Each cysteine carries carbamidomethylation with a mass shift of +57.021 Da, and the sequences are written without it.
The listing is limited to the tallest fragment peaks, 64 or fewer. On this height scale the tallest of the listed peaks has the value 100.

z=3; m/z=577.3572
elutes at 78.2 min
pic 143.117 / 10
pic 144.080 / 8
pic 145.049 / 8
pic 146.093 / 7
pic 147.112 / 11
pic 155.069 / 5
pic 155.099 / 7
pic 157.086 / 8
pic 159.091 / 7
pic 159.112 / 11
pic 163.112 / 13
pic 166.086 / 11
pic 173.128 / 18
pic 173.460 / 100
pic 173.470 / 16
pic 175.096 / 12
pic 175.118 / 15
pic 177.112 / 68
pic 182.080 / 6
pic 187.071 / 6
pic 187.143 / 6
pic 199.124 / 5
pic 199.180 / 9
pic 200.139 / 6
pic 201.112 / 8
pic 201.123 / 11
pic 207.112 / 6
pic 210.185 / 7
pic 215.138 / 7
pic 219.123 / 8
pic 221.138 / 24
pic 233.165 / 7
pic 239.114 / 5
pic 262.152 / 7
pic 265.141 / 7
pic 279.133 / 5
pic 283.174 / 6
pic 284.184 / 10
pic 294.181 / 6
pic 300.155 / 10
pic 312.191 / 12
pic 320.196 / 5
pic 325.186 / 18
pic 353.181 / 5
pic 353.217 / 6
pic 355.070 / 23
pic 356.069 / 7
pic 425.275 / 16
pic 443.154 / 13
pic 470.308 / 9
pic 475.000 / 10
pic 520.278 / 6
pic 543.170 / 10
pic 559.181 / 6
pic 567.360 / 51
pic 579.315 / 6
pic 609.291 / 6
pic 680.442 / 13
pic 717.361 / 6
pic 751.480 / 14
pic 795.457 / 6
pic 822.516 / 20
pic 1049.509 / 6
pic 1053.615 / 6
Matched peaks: y1 (175.118); y5++ (284.184); b4-H2O (353.181); y4 (470.308); y5 (567.360); y6 (680.442); y7 (751.480); b8 (795.457); y8 (822.516)
Leading candidate: EAGIPTIIIAALPPVVR (prob. 90%)
Modifications: none
Molecular formula: C81H140N20O21
Calculated monoisotopic mass: 1729.0502 Da
Precursor mass error: -0.2 ppm
Explained intensity: 18%
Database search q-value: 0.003
Precursor neutral mass: 1729.050 Da
Stretches of unproven order: E1-I8, P14-V16

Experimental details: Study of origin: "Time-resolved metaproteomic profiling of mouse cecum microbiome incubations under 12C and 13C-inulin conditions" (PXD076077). The proteins underwent trypsin digestion. Acquisition details: instrument Orbitrap Fusion, fragmentation HCD.